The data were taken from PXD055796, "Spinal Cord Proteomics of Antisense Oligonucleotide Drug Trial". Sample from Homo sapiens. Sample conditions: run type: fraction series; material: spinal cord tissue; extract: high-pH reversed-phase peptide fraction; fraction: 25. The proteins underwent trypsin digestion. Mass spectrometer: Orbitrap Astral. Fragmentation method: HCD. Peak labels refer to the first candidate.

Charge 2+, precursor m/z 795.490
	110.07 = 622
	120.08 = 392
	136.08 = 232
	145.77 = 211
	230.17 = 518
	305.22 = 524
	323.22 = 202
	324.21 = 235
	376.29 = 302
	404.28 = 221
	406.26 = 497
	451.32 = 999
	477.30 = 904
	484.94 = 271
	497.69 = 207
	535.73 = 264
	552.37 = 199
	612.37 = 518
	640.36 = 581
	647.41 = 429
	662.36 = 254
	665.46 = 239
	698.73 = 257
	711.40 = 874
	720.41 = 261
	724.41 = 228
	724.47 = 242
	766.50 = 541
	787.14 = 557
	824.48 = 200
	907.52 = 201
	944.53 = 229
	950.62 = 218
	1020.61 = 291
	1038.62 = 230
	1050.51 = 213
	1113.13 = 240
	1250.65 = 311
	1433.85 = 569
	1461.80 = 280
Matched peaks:
  451.32 y1
  477.30 b2
  711.40 b4
  640.36 b3
  766.50 y4
  305.22 whole tag
  612.37 a3
  406.26 b1
  1020.61 b7-H2O
  665.46 y3
  136.08 imm Y
  1038.62 b7
  950.62 y6
  907.52 b6-H2O
  824.48 b5
  552.37 y2
Shortlist: {"(+304.21)-TAYALTLTK(+304.21)": 0.99}
Mods: a TMTpro tag on the N-terminus and a TMTpro tag on K9; Chemical formula: C61[13C]14H126N12[15N]4O20; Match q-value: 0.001; Cleavage: one end was not made by the enzyme; Residues the ladder does not order: none